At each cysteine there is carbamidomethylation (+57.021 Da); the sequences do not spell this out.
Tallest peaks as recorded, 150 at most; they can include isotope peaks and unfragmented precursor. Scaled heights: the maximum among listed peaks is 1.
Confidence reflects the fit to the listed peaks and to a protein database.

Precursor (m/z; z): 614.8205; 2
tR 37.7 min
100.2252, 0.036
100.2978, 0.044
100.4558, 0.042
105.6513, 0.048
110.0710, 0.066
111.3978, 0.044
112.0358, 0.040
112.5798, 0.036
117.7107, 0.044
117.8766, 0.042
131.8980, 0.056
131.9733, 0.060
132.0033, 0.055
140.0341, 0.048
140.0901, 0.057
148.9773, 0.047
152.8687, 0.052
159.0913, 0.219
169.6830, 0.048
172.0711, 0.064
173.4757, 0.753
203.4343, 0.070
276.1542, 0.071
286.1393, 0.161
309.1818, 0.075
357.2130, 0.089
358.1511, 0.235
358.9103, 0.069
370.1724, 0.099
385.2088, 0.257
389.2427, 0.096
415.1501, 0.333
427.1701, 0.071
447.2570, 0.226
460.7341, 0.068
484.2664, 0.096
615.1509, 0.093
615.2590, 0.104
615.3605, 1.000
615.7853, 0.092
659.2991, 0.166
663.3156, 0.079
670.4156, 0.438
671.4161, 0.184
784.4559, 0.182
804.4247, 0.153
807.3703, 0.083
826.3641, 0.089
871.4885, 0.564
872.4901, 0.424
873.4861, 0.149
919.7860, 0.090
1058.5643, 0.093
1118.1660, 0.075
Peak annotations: 159.0913 -> imm W, 172.0711 -> b2, 276.1542 -> y2, 358.1511 -> b3, 370.1724 -> int. SNPA, 389.2427 -> y3, 427.1701 -> b4-H2O, 670.4156 -> y6, 671.4161 -> y6 13C, 784.4559 -> y7, 871.4885 -> y8, 872.4901 -> y8 13C, 873.4861 -> y8 13C2
Candidate: NGWSNPAILEK
Chance of being right: 0.99
Modified residues: none | Molecular formula: C55H85N15O17 | Error: +1.4 ppm | Explained intensity: 35% | Bond coverage: 6 of 10 | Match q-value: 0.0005 | Protein: Nuclear cap-binding protein subunit 2 (cbc2, B6JXD6) | Protein's organism: Schizosaccharomyces japonicus | Residues the ladder does not order: N1-G2, P6-I8, E10-K11

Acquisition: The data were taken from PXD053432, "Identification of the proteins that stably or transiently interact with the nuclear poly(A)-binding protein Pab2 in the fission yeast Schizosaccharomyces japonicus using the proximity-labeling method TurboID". organism=Schizosaccharomyces japonicus. Cells lysed in RIPA buffer; biotinylated proteins captured on streptavidin beads, trypsin-digested, desalted on SOLAµ plates; label-free nanoLC-MS/MS (Easy-nLC 1200, 60-min C18 gradient) on Orbitrap Fusion; MaxQuant search. Experimental condition: material: vegetative cells; genotype: Pab2-TurboID fusion; treatment: bait: Pab2-TurboID proximity labeling; extract: streptavidin enrichment of biotinylated proteins. The digest was prepared with trypsin. The fragmentation method was HCD, and the measurements were made on Orbitrap Fusion.